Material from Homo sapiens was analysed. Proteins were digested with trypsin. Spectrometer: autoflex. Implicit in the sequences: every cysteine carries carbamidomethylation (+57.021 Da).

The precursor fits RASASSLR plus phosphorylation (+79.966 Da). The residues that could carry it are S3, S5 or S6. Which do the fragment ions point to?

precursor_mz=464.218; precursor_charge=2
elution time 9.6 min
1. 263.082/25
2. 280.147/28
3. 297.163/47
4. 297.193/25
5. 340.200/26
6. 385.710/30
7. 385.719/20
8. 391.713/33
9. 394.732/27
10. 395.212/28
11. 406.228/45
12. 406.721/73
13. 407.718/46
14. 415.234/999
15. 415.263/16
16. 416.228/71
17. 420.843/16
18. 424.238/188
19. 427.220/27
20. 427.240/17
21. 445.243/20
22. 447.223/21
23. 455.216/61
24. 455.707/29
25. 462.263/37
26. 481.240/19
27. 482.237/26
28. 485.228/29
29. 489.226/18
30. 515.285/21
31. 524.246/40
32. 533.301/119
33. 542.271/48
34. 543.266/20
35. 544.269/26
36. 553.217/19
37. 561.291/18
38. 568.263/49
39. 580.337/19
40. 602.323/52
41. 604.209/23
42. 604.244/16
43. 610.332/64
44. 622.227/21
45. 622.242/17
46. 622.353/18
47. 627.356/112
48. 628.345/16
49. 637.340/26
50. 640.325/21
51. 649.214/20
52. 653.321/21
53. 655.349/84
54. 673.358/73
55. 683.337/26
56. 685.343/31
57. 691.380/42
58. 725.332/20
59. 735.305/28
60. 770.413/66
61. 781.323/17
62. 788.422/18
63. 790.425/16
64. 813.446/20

RAS[+79.9663]ASSLR, modified at S3. The signal assigned to y4 at 462.263 and y5 at 533.301 is compatible with S3 and not with S5. The evidence from y4 at 462.263, y5 at 533.301 and b5 at 553.217 fits S3 and not S6.

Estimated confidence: 98%
Matched peaks:
m/z 415.234: precursor-H3PO4^2
m/z 533.301: y5
m/z 655.349: b7-H3PO4
m/z 673.358: y7-H3PO4
m/z 455.216: precursor-H2O^2
m/z 602.323: y6-H3PO4
m/z 542.271: b6-H3PO4
m/z 297.163: b3-H3PO4
m/z 462.263: y4
m/z 455.707: precursor-NH3^2
m/z 735.305: b7-H2O
m/z 515.285: y5-H2O
m/z 622.227: b6-H2O
m/z 445.243: y4-NH3
m/z 553.217: b5